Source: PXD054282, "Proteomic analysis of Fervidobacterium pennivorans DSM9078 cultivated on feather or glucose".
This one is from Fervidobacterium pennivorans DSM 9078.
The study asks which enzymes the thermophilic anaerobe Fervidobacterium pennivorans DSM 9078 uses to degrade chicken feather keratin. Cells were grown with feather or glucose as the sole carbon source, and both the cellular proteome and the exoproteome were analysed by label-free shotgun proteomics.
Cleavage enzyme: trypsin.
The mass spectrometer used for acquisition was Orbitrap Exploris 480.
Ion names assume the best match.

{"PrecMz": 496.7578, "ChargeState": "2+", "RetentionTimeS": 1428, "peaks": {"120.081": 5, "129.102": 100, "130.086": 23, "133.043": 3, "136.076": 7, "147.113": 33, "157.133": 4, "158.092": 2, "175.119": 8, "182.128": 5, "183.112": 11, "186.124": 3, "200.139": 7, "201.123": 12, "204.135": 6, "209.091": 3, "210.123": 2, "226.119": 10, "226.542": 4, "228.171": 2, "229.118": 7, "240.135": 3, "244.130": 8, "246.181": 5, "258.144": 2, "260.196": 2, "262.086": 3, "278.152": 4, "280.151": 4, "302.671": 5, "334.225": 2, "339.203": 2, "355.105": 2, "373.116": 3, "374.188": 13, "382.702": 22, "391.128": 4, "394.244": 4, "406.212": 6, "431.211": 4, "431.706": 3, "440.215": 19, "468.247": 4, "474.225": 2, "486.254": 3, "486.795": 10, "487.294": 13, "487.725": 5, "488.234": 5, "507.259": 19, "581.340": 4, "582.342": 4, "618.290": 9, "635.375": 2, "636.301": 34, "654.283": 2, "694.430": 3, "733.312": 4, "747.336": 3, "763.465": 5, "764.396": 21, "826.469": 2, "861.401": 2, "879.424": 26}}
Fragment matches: y1 147.113 | y2 246.181 | y3 406.212 | y4 507.259 | y5 636.301 | y6 764.396 | y6 2+ 382.702 | y7 879.424 | y7 2+ 440.215 | b2 229.118 | b4 486.254 | b6 747.336 | y1-H2O 129.102 | y1-NH3 130.086 | y2-H2O 228.171 | y5-H2O 618.290 | y6-NH3 2+ 374.188 | y7-H2O 2+ 431.211 | y7-NH3 2+ 431.706 | b3-H2O 339.203 | b4-H2O 468.247 | a2 201.123 | internal KE-H2O 240.135 | internal DK 244.130 | internal KE 258.144 | internal TC(cam) 262.086 | internal ETC(cam)-H2O 373.116 | internal ETC(cam) 391.128 | imm. C(cam) 133.043
Match: LDKETC(cam)VK
Reliability: 0.99
Modified residues: carbamidomethylation on C6
Formula: C41H73N11O15S
Observed mass: 991.501 Da